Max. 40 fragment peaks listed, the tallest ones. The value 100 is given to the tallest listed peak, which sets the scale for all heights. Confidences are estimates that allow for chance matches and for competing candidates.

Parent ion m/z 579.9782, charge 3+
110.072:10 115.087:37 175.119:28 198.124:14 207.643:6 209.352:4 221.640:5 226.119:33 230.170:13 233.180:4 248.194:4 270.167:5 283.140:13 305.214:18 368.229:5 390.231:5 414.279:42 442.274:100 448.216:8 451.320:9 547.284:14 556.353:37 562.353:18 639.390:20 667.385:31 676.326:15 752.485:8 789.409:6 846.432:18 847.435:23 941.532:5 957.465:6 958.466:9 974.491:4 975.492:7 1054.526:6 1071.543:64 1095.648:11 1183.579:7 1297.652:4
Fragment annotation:
* 442.274 = b1
* 1071.543 = y10
* 414.279 = a1
* 226.119 = int. PQ
* 667.385 = b3
* 175.119 = y1
* 639.390 = a3
* 846.432 = y8
* 305.214 = whole tag
* 676.326 = y6
* 198.124 = int. PQ-CO
* 547.284 = y5
* 283.140 = int. PQG
* 110.072 = imm. H
* 448.216 = y4
* 789.409 = y7
* 1054.526 = y10-NH3
* 957.465 = y9-NH3
* 221.640 = b1 2+
* 270.167 = b2 2+
* 974.491 = y9
Proposed sequence: [TMTpro]-HPQPQGLEVTGDR (very strong, 99%)
Modifications: a TMTpro tag on the N-terminus
Chemical formula: C68[13C]7H121N21[15N]2O24
Calculated monoisotopic mass: 1736.9130 Da
Matched intensity: 68%
Backbone bonds with an ion: 10 of 12
Protein: Thrombospondin type-1 domain-containing protein 4 (THSD4, Q6ZMP0)
Position in protein: 142-154
Species: Homo sapiens

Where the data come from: Sample from Homo sapiens. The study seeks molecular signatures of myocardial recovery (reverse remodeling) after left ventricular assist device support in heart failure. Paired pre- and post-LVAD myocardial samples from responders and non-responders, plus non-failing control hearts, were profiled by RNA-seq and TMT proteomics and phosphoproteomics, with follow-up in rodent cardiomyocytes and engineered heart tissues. The digest was prepared with trypsin. Instrument used: Q Exactive HF-X. These are deconvoluted peaks, so an ion of higher charge, the precursor included, can appear at its 1+ m/z.